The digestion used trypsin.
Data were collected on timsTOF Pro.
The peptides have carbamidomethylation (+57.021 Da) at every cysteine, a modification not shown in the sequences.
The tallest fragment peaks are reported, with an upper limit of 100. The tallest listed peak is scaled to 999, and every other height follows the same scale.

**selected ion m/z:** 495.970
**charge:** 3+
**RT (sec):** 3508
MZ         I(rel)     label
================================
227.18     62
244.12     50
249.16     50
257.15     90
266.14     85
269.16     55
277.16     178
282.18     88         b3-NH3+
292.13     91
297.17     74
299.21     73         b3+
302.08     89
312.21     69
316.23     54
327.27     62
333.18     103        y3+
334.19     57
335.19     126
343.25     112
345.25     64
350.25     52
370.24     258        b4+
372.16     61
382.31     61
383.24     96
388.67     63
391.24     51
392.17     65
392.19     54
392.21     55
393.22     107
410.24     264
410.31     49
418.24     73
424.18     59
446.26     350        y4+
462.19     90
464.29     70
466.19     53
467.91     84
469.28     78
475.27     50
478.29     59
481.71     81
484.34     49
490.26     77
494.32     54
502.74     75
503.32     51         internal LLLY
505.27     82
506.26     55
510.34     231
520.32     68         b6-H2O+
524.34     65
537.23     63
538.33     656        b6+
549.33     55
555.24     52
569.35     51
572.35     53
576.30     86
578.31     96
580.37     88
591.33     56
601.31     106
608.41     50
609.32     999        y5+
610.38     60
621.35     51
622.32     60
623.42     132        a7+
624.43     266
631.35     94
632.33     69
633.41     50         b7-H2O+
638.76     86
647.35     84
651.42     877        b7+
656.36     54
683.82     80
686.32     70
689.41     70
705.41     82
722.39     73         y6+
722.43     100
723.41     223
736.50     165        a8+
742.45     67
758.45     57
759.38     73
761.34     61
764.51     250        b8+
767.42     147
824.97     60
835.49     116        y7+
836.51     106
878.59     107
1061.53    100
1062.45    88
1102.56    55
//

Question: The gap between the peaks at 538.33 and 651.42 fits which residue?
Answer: Subtraction gives 113.09, which matches the residue mass of leucine or isoleucine (L/I) (113.08).

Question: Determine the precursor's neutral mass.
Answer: With 1.00728 as the proton mass, (m/z − 1.00728) × 3 = 1484.888 Da.

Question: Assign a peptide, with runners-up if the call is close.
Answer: KIGAPALLLYIDAK (very strong, 99%)

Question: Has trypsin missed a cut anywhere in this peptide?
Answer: It contains 1, located after K1.

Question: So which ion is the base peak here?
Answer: m/z 609.32 is due to y5+, that is, the last 5 residues (YIDAK), charge 1+.

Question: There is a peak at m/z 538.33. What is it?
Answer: m/z 538.33: b6+, the first 6 residues (KIGAPA), charge 1+.

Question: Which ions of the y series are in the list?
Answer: y3, y4, y5, y6 and y7.